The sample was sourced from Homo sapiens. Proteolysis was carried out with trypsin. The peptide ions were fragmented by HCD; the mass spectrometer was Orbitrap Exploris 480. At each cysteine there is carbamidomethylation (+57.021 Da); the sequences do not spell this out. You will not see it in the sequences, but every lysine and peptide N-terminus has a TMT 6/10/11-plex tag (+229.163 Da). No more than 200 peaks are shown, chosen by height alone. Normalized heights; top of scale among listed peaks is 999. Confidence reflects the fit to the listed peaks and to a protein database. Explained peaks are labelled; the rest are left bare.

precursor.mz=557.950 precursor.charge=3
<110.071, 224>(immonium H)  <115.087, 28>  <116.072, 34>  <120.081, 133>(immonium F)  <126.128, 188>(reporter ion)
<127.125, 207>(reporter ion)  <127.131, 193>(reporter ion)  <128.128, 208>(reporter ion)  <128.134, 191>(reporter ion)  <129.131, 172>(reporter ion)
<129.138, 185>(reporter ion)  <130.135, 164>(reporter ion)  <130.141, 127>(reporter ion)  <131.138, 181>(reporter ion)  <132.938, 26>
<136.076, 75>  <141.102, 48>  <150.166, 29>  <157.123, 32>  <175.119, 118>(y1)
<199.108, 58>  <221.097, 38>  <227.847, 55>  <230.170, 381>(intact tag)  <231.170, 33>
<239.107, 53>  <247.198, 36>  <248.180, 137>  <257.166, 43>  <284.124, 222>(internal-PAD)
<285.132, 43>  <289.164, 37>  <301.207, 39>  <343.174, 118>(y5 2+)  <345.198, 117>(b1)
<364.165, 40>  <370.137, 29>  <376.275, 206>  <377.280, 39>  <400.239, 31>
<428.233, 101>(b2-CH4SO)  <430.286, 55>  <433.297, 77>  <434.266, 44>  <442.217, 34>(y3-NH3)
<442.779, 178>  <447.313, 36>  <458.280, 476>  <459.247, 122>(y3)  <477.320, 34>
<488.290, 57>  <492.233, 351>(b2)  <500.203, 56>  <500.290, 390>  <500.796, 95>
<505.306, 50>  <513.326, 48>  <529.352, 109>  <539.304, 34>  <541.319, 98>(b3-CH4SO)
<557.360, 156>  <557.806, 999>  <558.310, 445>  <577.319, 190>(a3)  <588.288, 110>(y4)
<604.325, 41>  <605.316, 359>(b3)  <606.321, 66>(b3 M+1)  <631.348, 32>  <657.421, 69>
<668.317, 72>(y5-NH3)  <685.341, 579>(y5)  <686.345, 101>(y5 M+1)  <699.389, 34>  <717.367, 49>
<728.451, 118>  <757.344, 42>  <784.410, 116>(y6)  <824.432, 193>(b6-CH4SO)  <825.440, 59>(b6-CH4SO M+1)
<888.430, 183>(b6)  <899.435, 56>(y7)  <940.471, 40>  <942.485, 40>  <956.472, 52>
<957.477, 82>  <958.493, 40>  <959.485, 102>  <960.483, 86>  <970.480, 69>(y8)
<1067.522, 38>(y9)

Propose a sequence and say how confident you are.
* DM[Oxidation]IPADVPEHFR (0.99)

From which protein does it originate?
C3 and PZP-like alpha-2-macroglobulin domain-containing protein 8 (CPAMD8, Q8IZJ3), residues 302 to 313.

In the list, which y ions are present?
y1, y3, y4, y5, y6, y7, y8 and y9.

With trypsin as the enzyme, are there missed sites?
No site was missed.

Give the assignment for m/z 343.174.
m/z 343.174, ion y5 2+, the last 5 residues (PEHFR), charge 2+.